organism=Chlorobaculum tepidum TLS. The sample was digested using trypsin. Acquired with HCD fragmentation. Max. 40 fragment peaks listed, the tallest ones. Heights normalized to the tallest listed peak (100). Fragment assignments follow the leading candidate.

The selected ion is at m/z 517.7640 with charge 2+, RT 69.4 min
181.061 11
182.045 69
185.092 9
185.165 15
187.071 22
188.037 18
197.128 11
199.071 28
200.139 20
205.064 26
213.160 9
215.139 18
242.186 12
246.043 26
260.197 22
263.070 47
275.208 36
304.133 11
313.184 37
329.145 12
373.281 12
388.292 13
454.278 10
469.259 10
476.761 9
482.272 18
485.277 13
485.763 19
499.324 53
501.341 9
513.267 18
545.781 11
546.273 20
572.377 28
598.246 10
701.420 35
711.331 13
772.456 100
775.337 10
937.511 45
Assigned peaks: 199.07 is b2-CH4SO+; 242.19 is y2-H2O+; 260.20 is y2+; 263.07 is b2+; 329.15 is int. EAQ; 373.28 is y3+; 485.76 is precursor-CH4SO++; 501.34 is y4+; 572.38 is y5+; 598.25 is b6-CH4SO+; 701.42 is y6+; 711.33 is b7-CH4SO+; 772.46 is y7+
Candidate: DM[Oxidation]AEAQLLK (0.99)
Formula: C43H75N11O16S | Monoisotopic mass: 1033.5114 Da | Bonds covered: 6 of 8 | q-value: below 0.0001 | From protein: Multidrug resistance protein A (emrA, Q8KG63) | Protein positions: 105-113 | Residues whose order the peaks leave open: D1-M2, L8-K9